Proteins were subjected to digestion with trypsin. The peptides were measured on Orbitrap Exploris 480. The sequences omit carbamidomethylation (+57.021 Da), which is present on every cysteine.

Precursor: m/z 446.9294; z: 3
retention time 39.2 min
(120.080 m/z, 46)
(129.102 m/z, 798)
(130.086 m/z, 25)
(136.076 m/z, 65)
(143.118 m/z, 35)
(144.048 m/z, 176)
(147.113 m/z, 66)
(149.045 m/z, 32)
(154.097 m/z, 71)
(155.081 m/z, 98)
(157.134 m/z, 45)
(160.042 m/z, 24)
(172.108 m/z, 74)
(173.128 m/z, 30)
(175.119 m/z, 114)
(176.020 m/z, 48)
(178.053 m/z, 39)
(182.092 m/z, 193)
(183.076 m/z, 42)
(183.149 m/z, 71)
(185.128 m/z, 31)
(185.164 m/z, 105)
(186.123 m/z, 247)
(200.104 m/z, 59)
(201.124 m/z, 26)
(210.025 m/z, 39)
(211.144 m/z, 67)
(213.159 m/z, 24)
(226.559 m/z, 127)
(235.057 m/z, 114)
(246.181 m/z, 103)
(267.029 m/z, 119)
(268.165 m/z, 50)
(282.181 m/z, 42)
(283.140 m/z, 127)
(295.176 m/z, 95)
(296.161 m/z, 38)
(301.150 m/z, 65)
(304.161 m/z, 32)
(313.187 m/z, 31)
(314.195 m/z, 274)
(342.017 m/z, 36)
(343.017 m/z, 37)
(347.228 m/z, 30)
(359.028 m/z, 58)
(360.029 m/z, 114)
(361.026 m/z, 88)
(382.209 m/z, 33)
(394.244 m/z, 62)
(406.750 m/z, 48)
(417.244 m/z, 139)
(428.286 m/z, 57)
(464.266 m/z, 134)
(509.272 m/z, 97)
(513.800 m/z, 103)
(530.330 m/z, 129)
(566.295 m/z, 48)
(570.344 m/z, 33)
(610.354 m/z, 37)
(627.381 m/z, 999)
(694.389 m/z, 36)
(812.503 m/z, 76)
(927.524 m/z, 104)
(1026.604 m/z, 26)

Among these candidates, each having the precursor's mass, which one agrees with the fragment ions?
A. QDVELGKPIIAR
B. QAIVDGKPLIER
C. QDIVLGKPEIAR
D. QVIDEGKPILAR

B, that is, QAIVDGKPLIER.

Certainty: high, 99%
Assigned peaks:
157.134	internal AI-CO
172.108	a2
175.119	y1
182.092	b2-H2O
183.076	b2-NH3
183.149	internal PL-CO
185.128	internal AI
185.164	internal IV-CO
186.123	internal GK
200.104	b2
211.144	internal PL
213.159	internal IV
295.176	b3-H2O
296.161	b3-NH3
301.150	internal DGK
304.161	y2
313.187	b3
314.195	y5++
394.244	b4-H2O
406.750	y7++
417.244	y3
464.266	y8++
509.272	b5-H2O
513.800	y9++
530.330	y4
566.295	b6-H2O
570.344	y10++
610.354	y5-NH3
627.381	y5
694.389	b7-H2O
812.503	y7
927.524	y8